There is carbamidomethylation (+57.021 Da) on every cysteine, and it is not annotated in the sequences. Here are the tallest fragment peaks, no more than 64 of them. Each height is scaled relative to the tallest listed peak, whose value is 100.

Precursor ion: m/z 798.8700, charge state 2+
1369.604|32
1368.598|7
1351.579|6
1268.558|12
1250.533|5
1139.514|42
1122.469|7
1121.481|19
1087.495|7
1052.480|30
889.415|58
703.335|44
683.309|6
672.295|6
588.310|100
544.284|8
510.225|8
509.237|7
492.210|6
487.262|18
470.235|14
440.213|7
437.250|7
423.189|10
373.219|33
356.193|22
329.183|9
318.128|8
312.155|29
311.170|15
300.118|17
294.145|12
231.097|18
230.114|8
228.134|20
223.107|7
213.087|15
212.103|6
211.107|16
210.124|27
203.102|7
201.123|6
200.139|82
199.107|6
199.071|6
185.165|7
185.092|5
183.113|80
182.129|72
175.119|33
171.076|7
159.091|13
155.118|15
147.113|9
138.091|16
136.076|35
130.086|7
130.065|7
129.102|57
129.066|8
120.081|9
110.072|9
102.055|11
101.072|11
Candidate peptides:
1) QVTQ[Deamidated]SYWDTNPTR | confident
Theoretical neutral mass: 1595.7216 Da | Error: +2.4 ppm | Intensity explained: 70% | Bonds covered: 10 of 12 | Protein: Thrombospondin-1 (THBS1, P07996) | Measured neutral mass: 1595.725 Da
Peaks accounted for: {"101.072": "a1", "136.076": "Y immonium", "159.091": "W immonium", "175.119": "y1", "183.113": "internal-VT-H2O", "199.107": "internal-PT", "200.139": "a2", "201.123": "internal-VT", "203.102": "internal-TQ[Deamidated]-CO", "210.124": "b2-H2O", "211.107": "b2-NH3", "212.103": "internal-NP", "213.087": "internal-TQ[Deamidated]-H2O", "228.134": "b2", "231.097": "internal-TQ[Deamidated]", "300.118": "internal-TQ[Deamidated]S-H2O", "311.170": "b3-H2O", "312.155": "b3-NH3", "318.128": "internal-TQ[Deamidated]S", "329.183": "b3", "356.193": "y3-NH3", "373.219": "y3", "440.213": "b4-H2O", "470.235": "y4-NH3", "487.262": "y4", "588.310": "y5", "703.335": "y6", "889.415": "y7", "1052.480": "y8", "1139.514": "y9", "1250.533": "y10-H2O", "1268.558": "y10", "1369.604": "y11"}

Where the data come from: Material from Homo sapiens was analysed. Recorded for this sample: strain: HUVEC (primary human umbilical vein endothelial cells); material: cell culture supernatant (secretome); treatment: interleukin-1 beta; method: shotgun LC-MS/MS, Q Exactive. Digestion: trypsin. Dissociation method: HCD.